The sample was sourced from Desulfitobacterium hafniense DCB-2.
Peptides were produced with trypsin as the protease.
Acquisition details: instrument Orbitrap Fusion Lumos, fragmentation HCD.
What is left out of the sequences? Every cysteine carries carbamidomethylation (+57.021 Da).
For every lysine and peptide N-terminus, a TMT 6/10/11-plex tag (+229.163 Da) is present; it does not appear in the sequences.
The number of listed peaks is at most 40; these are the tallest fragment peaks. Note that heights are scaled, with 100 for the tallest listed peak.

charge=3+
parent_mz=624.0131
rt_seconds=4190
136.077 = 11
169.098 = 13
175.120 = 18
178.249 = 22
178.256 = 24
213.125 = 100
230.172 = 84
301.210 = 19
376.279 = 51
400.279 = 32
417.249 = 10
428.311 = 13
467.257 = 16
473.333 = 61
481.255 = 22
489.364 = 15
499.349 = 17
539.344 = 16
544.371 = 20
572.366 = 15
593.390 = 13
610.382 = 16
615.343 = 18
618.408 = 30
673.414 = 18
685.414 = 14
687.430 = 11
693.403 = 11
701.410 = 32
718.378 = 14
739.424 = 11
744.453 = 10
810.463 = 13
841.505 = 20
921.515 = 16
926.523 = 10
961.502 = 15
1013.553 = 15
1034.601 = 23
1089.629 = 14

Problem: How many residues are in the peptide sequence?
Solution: Its length is 12 residues.

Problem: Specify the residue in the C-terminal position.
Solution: Lysine [K].

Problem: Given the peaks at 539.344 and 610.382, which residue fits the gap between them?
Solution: The interval measures 71.038 and matches alanine (A), residue mass 71.037.

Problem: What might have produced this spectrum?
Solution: REGYPEVAEAYK
Probability correct: 0.99

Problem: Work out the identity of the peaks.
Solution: 230.172 whole tag, 376.279 y1, 481.255 b6^2, 539.344 y2, 610.382 y3, 961.502 b6, 718.378 b4-NH3, 810.463 y5, 136.077 immonium Y, 739.424 y4

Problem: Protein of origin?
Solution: Rubrerythrin (Dhaf_4567, B8FWS0), residues 85 to 96.

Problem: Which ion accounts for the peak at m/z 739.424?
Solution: m/z 739.424 corresponds to y4, i.e. the last 4 residues (EAYK), charge 1+.

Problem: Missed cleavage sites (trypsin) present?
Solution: Yes: after R1 (1 in all).